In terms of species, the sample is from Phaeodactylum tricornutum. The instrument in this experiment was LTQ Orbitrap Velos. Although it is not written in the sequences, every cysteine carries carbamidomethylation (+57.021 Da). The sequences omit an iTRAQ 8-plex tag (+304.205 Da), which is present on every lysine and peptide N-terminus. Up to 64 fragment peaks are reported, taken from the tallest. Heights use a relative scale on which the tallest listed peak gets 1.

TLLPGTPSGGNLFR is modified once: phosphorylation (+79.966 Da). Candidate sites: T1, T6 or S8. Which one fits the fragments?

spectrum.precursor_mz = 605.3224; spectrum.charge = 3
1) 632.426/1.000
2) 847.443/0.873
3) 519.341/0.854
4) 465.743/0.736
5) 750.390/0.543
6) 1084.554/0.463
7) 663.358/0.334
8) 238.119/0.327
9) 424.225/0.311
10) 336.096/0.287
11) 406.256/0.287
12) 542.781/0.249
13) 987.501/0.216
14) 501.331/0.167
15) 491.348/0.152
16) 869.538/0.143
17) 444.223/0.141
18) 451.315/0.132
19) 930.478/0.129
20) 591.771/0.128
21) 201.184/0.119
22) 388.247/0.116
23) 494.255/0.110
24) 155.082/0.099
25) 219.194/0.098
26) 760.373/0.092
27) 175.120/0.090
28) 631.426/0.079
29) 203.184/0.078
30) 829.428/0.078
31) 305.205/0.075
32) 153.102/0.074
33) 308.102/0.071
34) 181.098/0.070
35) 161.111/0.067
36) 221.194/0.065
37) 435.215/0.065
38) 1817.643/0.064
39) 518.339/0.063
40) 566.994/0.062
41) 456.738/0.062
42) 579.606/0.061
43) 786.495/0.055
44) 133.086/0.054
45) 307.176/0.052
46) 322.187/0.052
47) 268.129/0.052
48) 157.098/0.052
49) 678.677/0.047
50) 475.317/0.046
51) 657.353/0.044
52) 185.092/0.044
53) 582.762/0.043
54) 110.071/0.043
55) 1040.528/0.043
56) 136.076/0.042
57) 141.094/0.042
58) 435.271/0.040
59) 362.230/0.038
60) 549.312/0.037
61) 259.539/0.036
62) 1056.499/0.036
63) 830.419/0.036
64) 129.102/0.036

The position is T6, as in TLLPGT[Phospho]PSGGNLFR. The modification must be on T6, not on S8, to fit y8++ at 424.225, y7 at 750.390 and y8 at 847.443. On the basis of b1 at 406.256, b2 at 519.341 and b3 at 632.426, the site that fits is T6, not T1.

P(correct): 99%
Assignments:
155.082: PG internal
157.098: PS-CO internal
175.120: y1
185.092: PS internal
322.187: y2
336.096: PGT[Phospho] internal
406.256: b1
424.225: y8++
435.271: y3
465.743: y9-H3PO4++
491.348: a2
494.255: y10-H3PO4++
501.331: b2-H2O
519.341: b2
542.781: y11-H3PO4++
549.312: y4
582.762: y11-H2O++
591.771: y11++
632.426: b3
663.358: y6
750.390: y7
786.495: b5
829.428: y8-H2O
830.419: y8-NH3
847.443: y8
869.538: b6-H3PO4
930.478: y9-H3PO4
987.501: y10-H3PO4
1084.554: y11-H3PO4